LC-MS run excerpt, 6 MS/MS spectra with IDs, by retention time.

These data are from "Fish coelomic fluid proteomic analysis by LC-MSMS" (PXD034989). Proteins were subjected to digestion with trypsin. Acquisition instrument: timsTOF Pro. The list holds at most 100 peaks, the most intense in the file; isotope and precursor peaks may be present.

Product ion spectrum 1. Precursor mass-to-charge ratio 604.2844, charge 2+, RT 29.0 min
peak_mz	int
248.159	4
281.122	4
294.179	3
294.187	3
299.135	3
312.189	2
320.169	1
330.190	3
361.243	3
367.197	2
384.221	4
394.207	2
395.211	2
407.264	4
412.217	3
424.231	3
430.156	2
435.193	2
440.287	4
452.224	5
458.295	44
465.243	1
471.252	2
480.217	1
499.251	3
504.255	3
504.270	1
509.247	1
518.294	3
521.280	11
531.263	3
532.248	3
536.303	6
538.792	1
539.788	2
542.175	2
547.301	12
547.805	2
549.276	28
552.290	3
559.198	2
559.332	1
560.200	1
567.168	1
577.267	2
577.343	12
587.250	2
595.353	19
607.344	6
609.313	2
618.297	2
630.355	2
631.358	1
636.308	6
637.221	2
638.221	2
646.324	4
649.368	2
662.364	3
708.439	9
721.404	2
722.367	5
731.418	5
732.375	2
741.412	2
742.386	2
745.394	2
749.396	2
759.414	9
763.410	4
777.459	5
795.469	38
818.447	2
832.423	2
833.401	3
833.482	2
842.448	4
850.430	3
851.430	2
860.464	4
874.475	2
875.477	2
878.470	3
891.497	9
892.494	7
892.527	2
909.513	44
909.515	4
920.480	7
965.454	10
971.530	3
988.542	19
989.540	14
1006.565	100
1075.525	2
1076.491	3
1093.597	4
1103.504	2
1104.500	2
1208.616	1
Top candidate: NQDQDAELFK
P(correct): 0.90
Modifications: none; Matched intensity: 8%; Source protein: Complement C1q-like protein 2 (LOC106577753, A0A1S3N7Z8); Precursor neutral mass: 1206.554 Da
Peak assignments: y2 = 294.179, y3 = 407.264, y4-H2O = 518.294, y4 = 536.303, y5 = 607.344, y6 = 722.367, y7-H2O = 832.423, y7-NH3 = 833.401, y7 = 850.430, y7+i = 851.430, y8 = 965.454, y9-NH3 = 1076.491
Likely interfering peptide: LSPNSLHPLTK, charge 2, m/z 603.85; its peaks: y2 = 248.159, y3 = 361.243, b4 = 412.217, y4 = 458.295, b5 = 499.251, y5 = 595.353, y6 = 708.439, b7 = 749.396, y7 = 795.469, y8 = 909.513, y9 = 1006.565, y10 = 1093.597

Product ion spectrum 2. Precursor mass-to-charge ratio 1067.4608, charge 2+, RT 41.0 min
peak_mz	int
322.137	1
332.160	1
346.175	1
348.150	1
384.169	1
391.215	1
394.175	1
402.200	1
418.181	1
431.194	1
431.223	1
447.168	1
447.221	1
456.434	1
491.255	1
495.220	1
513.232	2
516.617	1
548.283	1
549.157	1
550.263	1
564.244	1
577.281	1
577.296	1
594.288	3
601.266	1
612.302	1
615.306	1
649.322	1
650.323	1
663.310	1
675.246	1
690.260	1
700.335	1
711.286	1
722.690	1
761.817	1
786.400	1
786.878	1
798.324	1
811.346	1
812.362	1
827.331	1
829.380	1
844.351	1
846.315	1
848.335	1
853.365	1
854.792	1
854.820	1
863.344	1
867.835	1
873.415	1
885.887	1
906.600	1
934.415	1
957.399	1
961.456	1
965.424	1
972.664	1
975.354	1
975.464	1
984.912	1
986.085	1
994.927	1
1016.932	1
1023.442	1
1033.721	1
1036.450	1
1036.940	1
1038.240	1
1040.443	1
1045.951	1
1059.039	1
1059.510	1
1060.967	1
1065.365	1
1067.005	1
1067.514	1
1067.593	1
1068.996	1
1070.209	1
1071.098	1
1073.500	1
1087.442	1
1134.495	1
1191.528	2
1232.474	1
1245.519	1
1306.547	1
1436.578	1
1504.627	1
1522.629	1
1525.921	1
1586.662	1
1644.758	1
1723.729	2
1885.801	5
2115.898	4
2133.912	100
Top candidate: FTYTVSEDGC[+57.0215]TSHTGTWGK
P(correct): 0.90
Modifications: carbamidomethylation on C10; Matched intensity: 77%; Precursor neutral mass: 2132.907 Da
Peak assignments: b3-H2O = 394.175, y4 = 491.255, b4-H2O = 495.220, b4 = 513.232, y5 = 548.283, b5-H2O = 594.288, b5 = 612.302, y6 = 649.322, y14²⁺ = 761.817, y7 = 786.400, y15²⁺ = 811.346, y16-NH3²⁺ = 853.365, y8 = 873.415, y17-H2O²⁺ = 934.415, y18-H2O²⁺ = 984.912, y10 = 1134.495, y11 = 1191.528, y12 = 1306.547, y14-H2O = 1504.627, y14 = 1522.629, b14 = 1586.662, y17 = 1885.801, p = 2133.912

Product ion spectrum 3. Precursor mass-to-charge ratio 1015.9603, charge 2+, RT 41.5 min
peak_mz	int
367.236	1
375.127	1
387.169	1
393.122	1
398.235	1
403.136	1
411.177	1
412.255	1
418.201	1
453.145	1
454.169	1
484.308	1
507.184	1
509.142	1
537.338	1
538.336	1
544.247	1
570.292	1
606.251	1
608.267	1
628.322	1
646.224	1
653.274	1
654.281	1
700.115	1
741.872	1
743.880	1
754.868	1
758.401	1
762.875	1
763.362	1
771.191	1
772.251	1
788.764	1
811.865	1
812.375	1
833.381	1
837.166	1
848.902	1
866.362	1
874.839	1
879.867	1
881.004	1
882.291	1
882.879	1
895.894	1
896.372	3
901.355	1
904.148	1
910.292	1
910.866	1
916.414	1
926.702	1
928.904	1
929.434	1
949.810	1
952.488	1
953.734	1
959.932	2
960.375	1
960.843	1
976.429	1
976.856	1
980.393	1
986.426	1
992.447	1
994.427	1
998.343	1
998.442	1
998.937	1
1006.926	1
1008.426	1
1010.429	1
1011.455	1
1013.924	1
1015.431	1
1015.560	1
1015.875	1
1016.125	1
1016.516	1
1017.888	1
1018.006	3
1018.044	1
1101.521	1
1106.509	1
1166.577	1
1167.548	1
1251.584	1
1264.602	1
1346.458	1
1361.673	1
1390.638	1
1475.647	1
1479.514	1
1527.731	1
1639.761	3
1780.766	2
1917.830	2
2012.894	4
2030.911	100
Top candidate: LHC[+57.0215]QNQDLRPYVDGC[+57.0215]GV
P(correct): 0.90
Modifications: carbamidomethylation on C3 and carbamidomethylation on C15; Matched intensity: 72%; Source protein: lysozyme (LYSC2, B5XA65); Precursor neutral mass: 2029.906 Da
Peak assignments: b3 = 411.177, y5 = 507.184, y6 = 606.251, b5 = 653.274, b5+i = 654.281, b12²⁺ = 762.875, b13-NH3²⁺ = 811.865, b14²⁺ = 848.902, y8 = 866.362, b7 = 896.372, b15²⁺ = 928.904, y13-NH3 = 1475.647, b13 = 1639.761, y15 = 1780.766, y16 = 1917.830, p = 2030.911

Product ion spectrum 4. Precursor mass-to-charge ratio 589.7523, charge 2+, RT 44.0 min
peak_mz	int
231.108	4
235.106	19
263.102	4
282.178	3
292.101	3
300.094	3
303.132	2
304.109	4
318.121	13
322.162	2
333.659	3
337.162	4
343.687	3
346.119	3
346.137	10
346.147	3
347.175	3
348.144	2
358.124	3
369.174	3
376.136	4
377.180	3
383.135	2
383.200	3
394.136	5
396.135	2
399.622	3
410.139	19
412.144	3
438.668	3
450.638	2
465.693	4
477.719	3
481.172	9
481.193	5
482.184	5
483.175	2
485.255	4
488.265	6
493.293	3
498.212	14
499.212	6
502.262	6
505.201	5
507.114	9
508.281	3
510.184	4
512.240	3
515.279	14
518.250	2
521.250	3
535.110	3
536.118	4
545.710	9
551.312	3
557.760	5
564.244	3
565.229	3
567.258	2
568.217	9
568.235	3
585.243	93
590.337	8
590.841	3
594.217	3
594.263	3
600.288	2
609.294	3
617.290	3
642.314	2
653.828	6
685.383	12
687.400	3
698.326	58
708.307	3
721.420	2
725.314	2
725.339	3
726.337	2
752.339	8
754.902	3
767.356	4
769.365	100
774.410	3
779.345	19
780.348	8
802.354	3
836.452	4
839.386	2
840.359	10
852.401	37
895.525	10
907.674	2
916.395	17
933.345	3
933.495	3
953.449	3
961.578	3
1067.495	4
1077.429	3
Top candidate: DFM[+15.9949]ALSYC[+57.0215]R
P(correct): 0.99
Modifications: oxidation on M3 and carbamidomethylation on C8; Matched intensity: 56%; Source protein: Complement C3 (LOC115177199, A0A674DTC4); Precursor neutral mass: 1177.490 Da
Peak assignments: a2 = 235.106, b2 = 263.102, y2-NH3 = 318.121, b3-CH4SO = 346.137, b3 = 410.139, b4 = 481.172, y3 = 498.212, y3+i = 499.212, y4-NH3 = 568.217, y4 = 585.243, b5 = 594.263, b6-CH4SO = 617.290, y5 = 698.326, y6-NH3 = 752.339, y6 = 769.365, y7-CH4SO = 852.401, y7 = 916.395

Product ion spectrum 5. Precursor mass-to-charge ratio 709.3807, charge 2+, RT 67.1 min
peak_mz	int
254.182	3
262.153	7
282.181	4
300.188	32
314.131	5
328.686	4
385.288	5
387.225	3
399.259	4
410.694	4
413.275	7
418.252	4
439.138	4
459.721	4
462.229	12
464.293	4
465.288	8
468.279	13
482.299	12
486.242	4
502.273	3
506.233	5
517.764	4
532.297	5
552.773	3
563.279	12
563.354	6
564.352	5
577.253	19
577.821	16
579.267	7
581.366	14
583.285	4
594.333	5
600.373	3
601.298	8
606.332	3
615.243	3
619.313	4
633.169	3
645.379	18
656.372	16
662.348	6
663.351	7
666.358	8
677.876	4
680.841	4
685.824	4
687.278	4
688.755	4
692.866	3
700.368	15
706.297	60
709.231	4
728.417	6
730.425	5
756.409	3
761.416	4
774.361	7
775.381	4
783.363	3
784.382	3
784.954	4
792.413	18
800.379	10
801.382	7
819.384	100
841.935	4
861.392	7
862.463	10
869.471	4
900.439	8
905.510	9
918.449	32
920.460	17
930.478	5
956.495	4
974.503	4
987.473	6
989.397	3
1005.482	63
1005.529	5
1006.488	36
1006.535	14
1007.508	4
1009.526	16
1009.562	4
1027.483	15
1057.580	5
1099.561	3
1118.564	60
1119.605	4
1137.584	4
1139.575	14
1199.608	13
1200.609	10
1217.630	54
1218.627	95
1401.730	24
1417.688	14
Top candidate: TVVLSVLEDETGR
P(correct): 0.99
Modifications: none; Matched intensity: 48%; Source protein: Endonuclease domain-containing 1 protein-like (LOC115194901, A0A674AMS7); Precursor neutral mass: 1416.747 Da
Peak assignments: b3-H2O = 282.181, b3 = 300.188, int VVLS = 399.259, b4 = 413.275, y8²⁺ = 459.721, y4 = 462.229, b5-H2O = 482.299, y5 = 577.253, b6-H2O = 581.366, p-H2O²⁺ = 700.368, y6 = 706.297, y7 = 819.384, y8-H2O = 900.439, y8 = 918.449, y9-H2O = 987.473, y9 = 1005.482, y9+i = 1006.488, y10 = 1118.564, y11-H2O = 1199.608, y11-H2O+i = 1200.609, y11 = 1217.630

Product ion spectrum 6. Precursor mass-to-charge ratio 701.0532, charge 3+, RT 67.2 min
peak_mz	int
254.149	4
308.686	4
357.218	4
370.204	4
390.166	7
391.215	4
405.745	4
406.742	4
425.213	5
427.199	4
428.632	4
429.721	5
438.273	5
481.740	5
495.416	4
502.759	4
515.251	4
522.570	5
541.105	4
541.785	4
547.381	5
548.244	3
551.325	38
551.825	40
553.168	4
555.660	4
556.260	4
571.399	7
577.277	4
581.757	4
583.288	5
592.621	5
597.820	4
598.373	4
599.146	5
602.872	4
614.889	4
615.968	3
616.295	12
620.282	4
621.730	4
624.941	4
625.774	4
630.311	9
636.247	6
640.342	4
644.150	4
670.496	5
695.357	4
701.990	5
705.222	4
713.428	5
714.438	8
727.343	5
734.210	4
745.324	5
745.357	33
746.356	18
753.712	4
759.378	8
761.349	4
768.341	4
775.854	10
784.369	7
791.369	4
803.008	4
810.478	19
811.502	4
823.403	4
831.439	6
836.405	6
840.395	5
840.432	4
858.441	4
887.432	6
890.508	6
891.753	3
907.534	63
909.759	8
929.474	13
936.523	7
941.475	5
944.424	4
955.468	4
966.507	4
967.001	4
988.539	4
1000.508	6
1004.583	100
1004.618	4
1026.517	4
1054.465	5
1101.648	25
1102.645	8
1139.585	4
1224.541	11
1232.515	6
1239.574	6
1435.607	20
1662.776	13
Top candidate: LEM[+15.9949]AVAGGLAAPPPPPIQTVR
P(correct): 0.90
Modifications: oxidation on M3; Matched intensity: 50%; Precursor neutral mass: 2100.138 Da
Peak assignments: y5²⁺ = 308.686, y6²⁺ = 357.218, b3 = 390.166, y7²⁺ = 405.745, y10²⁺ = 551.325, y10²⁺+i = 551.825, y5-H2O = 598.373, y6 = 713.428, b8-H2O = 727.343, b8 = 745.357, b8+i = 746.356, y7 = 810.478, b9-H2O = 840.432, b9 = 858.441, y8-NH3 = 890.508, y8 = 907.534, b10 = 929.474, b11 = 1000.508, y9 = 1004.583, y10 = 1101.648, y10+i = 1102.645